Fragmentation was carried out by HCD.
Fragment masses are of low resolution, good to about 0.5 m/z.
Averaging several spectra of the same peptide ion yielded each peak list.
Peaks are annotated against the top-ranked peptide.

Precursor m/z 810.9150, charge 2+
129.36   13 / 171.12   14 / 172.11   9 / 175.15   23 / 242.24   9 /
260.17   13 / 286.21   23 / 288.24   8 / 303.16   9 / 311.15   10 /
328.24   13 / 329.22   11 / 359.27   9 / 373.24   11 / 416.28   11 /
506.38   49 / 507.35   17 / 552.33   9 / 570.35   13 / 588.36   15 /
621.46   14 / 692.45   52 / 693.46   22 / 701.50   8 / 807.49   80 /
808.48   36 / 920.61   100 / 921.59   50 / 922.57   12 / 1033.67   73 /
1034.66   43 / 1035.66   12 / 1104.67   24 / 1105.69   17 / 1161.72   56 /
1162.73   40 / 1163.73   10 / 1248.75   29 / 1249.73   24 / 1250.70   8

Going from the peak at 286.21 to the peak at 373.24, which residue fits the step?
The match is serine (S): gap 87.03, residue mass 87.03.

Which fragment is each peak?
y1 = 175.15, y2 = 288.24, y3 = 359.27, y4 = 506.38, y5 = 621.46, y6 = 692.45, y7 = 807.49, y8 = 920.61, y9 = 1033.67, y10 = 1104.67, y11 = 1161.72, y12 = 1248.75, b2 = 171.12, b3 = 286.21, b4 = 373.24, b7 = 588.36, b8 = 701.50, b7-H2O = 570.35, y4 M+1 = 507.35, y6 M+1 = 693.46, y7 M+1 = 808.48, y8 M+1 = 921.59, y9 M+1 = 1034.66, y10 M+1 = 1105.69, y11 M+1 = 1162.73, y12 M+1 = 1249.73

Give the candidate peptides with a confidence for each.
LGDSSGALLDADFALR (firm, 99%)

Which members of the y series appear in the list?
y1, y2, y3, y4, y5, y6, y7, y8, y9, y10, y11 and y12.

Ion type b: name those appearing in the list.
b2, b3, b4, b7 and b8.

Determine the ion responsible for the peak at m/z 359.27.
At m/z 359.27 the ion is y3, which denotes the last 3 residues (ALR), charge 1+.

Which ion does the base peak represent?
m/z 920.61 is assigned as y8, that is, the last 8 residues (LDADFALR), charge 1+.